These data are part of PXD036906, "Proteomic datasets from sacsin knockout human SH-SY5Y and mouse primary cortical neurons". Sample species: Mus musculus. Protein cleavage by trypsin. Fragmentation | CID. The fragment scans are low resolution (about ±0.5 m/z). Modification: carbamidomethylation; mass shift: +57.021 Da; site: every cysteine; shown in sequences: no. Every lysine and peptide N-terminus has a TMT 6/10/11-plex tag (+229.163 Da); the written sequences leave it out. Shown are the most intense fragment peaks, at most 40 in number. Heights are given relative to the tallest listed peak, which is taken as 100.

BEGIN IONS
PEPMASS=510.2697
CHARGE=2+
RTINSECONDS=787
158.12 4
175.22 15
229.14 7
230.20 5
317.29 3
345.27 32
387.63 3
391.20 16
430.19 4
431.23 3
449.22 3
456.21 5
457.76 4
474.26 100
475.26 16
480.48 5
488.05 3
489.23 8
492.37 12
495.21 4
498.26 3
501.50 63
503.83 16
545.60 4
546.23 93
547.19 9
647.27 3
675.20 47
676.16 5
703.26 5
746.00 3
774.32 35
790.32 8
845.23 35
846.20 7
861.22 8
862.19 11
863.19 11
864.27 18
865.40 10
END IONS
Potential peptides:
1. SNDEVAR, confident
PTMs: only the fixed ones
Chemical formula: C38[13C]4H71N12[15N]O16
Precursor error: +0.2 ppm
Intensity explained: 74%
Order not fixed by the main ion series: N2-D3
Peak labels: 474.26 [y4], 546.23 [b3], 501.50 [precursor-H2O++], 675.20 [b4], 845.23 [b6], 774.32 [b5], 345.27 [y3], 475.26 [y4 isotope], 175.22 [y1], 547.19 [b3 isotope], 846.20 [b6 isotope], 703.26 [y6], 676.16 [b4 isotope], 456.21 [y4-H2O], 158.12 [y1-NH3], 647.27 [a4], 317.29 [b1]